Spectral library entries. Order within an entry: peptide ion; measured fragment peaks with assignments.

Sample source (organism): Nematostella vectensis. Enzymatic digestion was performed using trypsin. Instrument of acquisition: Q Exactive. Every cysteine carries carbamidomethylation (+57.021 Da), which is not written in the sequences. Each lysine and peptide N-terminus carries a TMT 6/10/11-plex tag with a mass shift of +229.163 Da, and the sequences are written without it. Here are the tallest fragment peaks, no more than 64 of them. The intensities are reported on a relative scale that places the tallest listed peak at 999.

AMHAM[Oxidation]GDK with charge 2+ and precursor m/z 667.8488
1270.692 Th, 999
230.169 Th, 213 [whole tag]
1113.564 Th, 206
376.274 Th, 157 [y1]
432.246 Th, 102 [b2]
301.205 Th, 97 [b1]
541.310 Th, 91 [a3]
702.395 Th, 84 [y5-CH4SO]
569.304 Th, 79 [b3]
631.359 Th, 76 [y4-CH4SO]
895.425 Th, 69 [b7-CH4SO]
140.046 Th, 62
101.115 Th, 59
640.341 Th, 59 [b4]
839.453 Th, 49 [y6-CH4SO]
1112.567 Th, 48
1177.563 Th, 45
273.210 Th, 45 [a1]
548.322 Th, 43 [y3]
176.159 Th, 39
158.135 Th, 35
970.492 Th, 32 [y7-CH4SO]
591.832 Th, 31
404.251 Th, 28 [a2]
660.333 Th, 27
1041.529 Th, 26
723.378 Th, 25 [b5-CH4SO]
1095.543 Th, 25
202.147 Th, 22
1205.623 Th, 21
766.392 Th, 21 [y5]
913.433 Th, 21
110.071 Th, 20 [Imm-H]
188.159 Th, 18
168.065 Th, 17
1034.517 Th, 17
420.231 Th, 16 [y6-CH4SO^2]
1223.689 Th, 16
1316.679 Th, 14
248.180 Th, 14
369.209 Th, 14
557.286 Th, 14
452.230 Th, 14 [y6^2]
100.112 Th, 13
301.241 Th, 13
626.844 Th, 13
959.420 Th, 13 [b7]
903.455 Th, 12 [y6]
956.437 Th, 12
598.843 Th, 11
841.416 Th, 11
603.324 Th, 11
559.318 Th, 11
559.651 Th, 11
467.292 Th, 10
269.105 Th, 10
372.251 Th, 10
307.104 Th, 10
Match confidence: 0.99

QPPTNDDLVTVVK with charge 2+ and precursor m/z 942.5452
1526.857 Th, 999 [y12]
358.228 Th, 632 [b1]
230.169 Th, 466 [whole tag]
330.233 Th, 284 [a1]
376.275 Th, 253 [y1]
140.047 Th, 213
675.458 Th, 188 [y4]
176.159 Th, 161
475.343 Th, 159 [y2]
110.071 Th, 105
574.411 Th, 91 [y3]
887.610 Th, 90 [y6]
997.476 Th, 87 [b7]
852.406 Th, 83
1002.636 Th, 79 [y7]
1726.953 Th, 77
640.254 Th, 72 [internal PPTNDD]
1429.806 Th, 65 [y11]
774.526 Th, 64 [y5]
307.104 Th, 64
525.228 Th, 60 [internal PPTND]
188.159 Th, 55
247.196 Th, 54
934.030 Th, 53 [precursor-NH3^2]
138.055 Th, 52
355.193 Th, 48
245.131 Th, 47
455.281 Th, 45 [b2]
325.115 Th, 45
786.453 Th, 44
168.065 Th, 42
1151.590 Th, 40
715.411 Th, 39 [y11^2]
1052.520 Th, 38
1209.621 Th, 37 [b9]
753.337 Th, 37
1369.724 Th, 37
369.208 Th, 36
164.046 Th, 36
1508.826 Th, 36
1332.746 Th, 35 [y10]
882.448 Th, 34 [b6]
1508.849 Th, 33 [y12-H2O]
136.075 Th, 33
175.118 Th, 33
1110.559 Th, 32 [b8]
155.092 Th, 32
935.446 Th, 31
1725.979 Th, 30
1034.514 Th, 30
289.094 Th, 29
272.172 Th, 27
217.136 Th, 27
953.453 Th, 27
266.078 Th, 27
204.086 Th, 26
747.352 Th, 26
544.292 Th, 26
1292.664 Th, 26 [b10-H2O]
1117.664 Th, 25 [y8]
150.055 Th, 25
1409.742 Th, 24 [b11]
1162.594 Th, 24
182.057 Th, 23
Match confidence: 0.99

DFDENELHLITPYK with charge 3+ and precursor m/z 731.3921
110.071 Th, 999 [Imm-H]
636.389 Th, 392 [y3]
979.416 Th, 274 [b6]
1092.500 Th, 257 [b7]
1229.558 Th, 198 [b8]
737.435 Th, 186 [y4]
376.274 Th, 143 [y1]
850.518 Th, 104 [y5]
230.169 Th, 95 [whole tag]
850.375 Th, 95 [b5]
251.149 Th, 94 [internal LH]
1213.573 Th, 86
223.154 Th, 72 [internal LH-CO]
102.055 Th, 72 [Imm-E]
736.331 Th, 68 [b4]
1201.563 Th, 55 [a8]
539.337 Th, 54 [y2]
951.421 Th, 49 [a6]
963.603 Th, 43 [y6]
693.410 Th, 42
1342.642 Th, 37 [b9]
1064.505 Th, 32 [a7]
345.196 Th, 30 [b1]
364.232 Th, 28 [internal LHL]
346.222 Th, 25
244.092 Th, 22 [internal EN]
479.261 Th, 20
176.159 Th, 18
492.263 Th, 16 [b2]
166.060 Th, 15
1100.663 Th, 15 [y7]
226.081 Th, 13 [internal EN-H2O]
962.391 Th, 12 [b6-NH3]
1314.647 Th, 12 [a9]
199.180 Th, 11
1211.549 Th, 10 [b8-H2O]
719.426 Th, 10 [y4-H2O]
Match confidence: 0.99